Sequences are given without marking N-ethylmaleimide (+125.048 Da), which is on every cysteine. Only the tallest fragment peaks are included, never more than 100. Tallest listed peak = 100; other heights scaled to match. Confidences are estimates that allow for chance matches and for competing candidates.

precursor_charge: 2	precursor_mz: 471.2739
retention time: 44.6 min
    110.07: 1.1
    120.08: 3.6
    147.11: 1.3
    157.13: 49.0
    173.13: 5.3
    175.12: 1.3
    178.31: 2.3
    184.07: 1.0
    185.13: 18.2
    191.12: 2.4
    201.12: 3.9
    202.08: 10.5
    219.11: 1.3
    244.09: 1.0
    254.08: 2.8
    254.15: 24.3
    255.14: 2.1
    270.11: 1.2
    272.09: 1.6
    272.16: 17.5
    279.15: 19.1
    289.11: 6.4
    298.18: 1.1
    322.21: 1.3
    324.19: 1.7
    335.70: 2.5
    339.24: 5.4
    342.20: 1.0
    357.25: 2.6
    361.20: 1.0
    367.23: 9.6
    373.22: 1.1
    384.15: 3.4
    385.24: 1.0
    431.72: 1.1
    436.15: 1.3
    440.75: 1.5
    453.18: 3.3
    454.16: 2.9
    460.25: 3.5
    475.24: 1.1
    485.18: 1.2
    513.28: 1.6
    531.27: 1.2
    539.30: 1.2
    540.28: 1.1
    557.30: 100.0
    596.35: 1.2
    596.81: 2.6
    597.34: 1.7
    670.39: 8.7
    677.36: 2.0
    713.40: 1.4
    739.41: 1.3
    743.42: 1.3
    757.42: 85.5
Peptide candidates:
#1 AISLPSTPR | 0.99
Formula: C41H72N12O13
Calculated monoisotopic mass: 940.5342 Da
Precursor mass error: -1.0 ppm
Matched intensity: 81%
Bonds covered: 6 of 8
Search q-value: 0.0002
Neutral mass: 940.533 Da
Labelled peaks:
ion	m/z
y5	557.30
y7	757.42
a2	157.13
b3-H2O	254.15
y5 2+	279.15
b2	185.13
b3	272.16
b4-H2O	367.23
IS-CO internal	173.13
IS internal	201.12
y4	460.25
a4	357.25
y6 2+	335.70
y2-NH3	255.14
y7-H2O	739.41
y1	175.12
y5-H2O	539.30
y3	373.22
y5-NH3	540.28
SLP internal	298.18
b4	385.24

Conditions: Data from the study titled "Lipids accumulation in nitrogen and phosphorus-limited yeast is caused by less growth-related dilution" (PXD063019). Species in the dataset: Yarrowia lipolytica and Rhodotorula toruloides. Recorded for this sample: strain: IFO0880; material: cells; method: label-free data-dependent acquisition, Orbitrap Fusion Lumos. Peptides were generated by digestion with trypsin. MS2 fragmentation method: HCD.